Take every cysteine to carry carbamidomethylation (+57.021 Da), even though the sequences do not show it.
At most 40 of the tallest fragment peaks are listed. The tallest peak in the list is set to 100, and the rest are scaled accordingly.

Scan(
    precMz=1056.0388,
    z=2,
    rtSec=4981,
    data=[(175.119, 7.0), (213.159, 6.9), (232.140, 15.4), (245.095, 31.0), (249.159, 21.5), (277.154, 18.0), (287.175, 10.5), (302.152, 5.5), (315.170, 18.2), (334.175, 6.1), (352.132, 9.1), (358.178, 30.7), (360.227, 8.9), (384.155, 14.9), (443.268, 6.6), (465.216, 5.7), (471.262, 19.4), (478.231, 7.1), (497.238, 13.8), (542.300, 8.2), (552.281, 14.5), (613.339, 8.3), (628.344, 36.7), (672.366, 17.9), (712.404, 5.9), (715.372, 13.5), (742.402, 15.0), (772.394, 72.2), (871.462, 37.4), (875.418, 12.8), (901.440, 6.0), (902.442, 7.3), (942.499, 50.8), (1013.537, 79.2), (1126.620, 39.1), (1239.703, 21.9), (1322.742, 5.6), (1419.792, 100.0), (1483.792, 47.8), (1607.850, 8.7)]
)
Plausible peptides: {"LYYGMPM(+15.99)SLAAVGLPGLEGR": 0.80, "LYYGMPM(+15.99)LSAAVGLPGLEGR": 0.05}
The order of two neighbouring residues is in doubt.
Measured neutral mass: 2110.063 Da
Assigned peaks, taking the likeliest candidate:
175.119 y1
232.140 y2
249.159 a2
277.154 b2
352.132 internal-YGM
384.155 internal-YYG
497.238 b4
628.344 y6
742.402 y15^2+
1239.703 y13
1322.742 y14-CH4SO
1419.792 y15-CH4SO
1483.792 y15
1607.850 y17-CH4SO

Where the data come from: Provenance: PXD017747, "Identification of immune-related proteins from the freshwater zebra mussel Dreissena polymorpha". This one is from Dreissena polymorpha. The protease used was trypsin. The instrument used was Q Exactive HF.